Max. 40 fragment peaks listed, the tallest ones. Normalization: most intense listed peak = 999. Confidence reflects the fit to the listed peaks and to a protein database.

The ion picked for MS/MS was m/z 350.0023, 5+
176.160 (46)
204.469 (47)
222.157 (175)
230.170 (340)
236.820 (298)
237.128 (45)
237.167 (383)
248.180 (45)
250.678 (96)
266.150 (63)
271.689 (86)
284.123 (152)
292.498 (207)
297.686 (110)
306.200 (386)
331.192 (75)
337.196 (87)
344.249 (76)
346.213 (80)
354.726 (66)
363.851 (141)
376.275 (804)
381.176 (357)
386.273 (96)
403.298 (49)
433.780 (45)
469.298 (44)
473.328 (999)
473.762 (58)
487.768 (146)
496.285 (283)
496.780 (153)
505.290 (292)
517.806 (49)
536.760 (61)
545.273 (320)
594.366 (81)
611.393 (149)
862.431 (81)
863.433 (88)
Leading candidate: [TMT6plex]-RRS[Phospho]PPADAIPK[TMT6plex]
Match confidence: 0.99
Mods: a TMT 6/10/11-plex tag on the N-terminus, phosphorylation on S3 and a TMT 6/10/11-plex tag on K11; Elemental formula: C68[13C]8H131N20[15N]2O22P; Calculated monoisotopic mass: 1744.9755 Da; Error: -0.2 ppm; Cleavages seen: 6 of 10; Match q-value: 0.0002; Protein: Regulator of chromosome condensation (RCC1, P18754); Species: Homo sapiens
Fragment matches: 230.170 (cleaved tag) | 237.128 (b(3)^3) | 237.167 (y(2)^2) | 266.150 (internal PPA) | 271.689 (b(2)^2) | 284.123 (internal PAD) | 306.200 (b(3)-H3PO4^2) | 354.726 (b(4)-H3PO4^2) | 363.851 (b(7)^3) | 376.275 (y(1)) | 381.176 (internal PPAD) | 386.273 (b(1)) | 473.328 (y(2)) | 496.285 (b(7)-H3PO4^2) | 536.760 (b(7)-NH3^2) | 545.273 (b(7)^2) | 611.393 (b(3)-H3PO4)

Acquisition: The specimen is from Homo sapiens. Recorded for this sample: material: biliary tract cancer cells; strain: KKU-213; time: 30 min; extract: Fe(III)-IMAC phosphopeptide enrichment. The proteins underwent trypsin digestion. Spectrometer: Q Exactive.